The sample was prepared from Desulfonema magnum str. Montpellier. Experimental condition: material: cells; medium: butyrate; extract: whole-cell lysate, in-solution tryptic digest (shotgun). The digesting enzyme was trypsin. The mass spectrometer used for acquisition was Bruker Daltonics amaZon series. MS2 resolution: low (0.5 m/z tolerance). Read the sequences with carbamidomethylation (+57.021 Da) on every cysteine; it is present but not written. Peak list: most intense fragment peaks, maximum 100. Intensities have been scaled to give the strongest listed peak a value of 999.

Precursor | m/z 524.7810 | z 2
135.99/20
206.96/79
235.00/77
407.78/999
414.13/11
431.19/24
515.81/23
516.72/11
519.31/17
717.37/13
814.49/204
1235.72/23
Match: AYPVVDQEK (confident, 99%)
Mods: none | Chemical formula: C47H73N11O16 | Precursor mass error: +22.6 ppm | Cleavages seen: 4 of 8 | Organism: Desulfonema magnum | Precursor neutral mass: 1047.547 Da | Order not shown by the fragments: A1-Y2, D6-K9
Marked peaks: imm. Y at 135.99 | a2 at 206.96 | b2 at 235.00 | y7 2+ at 407.78 | b4 at 431.19 | precursor-H2O 2+ at 515.81 | y4 at 519.31 | y6 at 717.37 | y7 at 814.49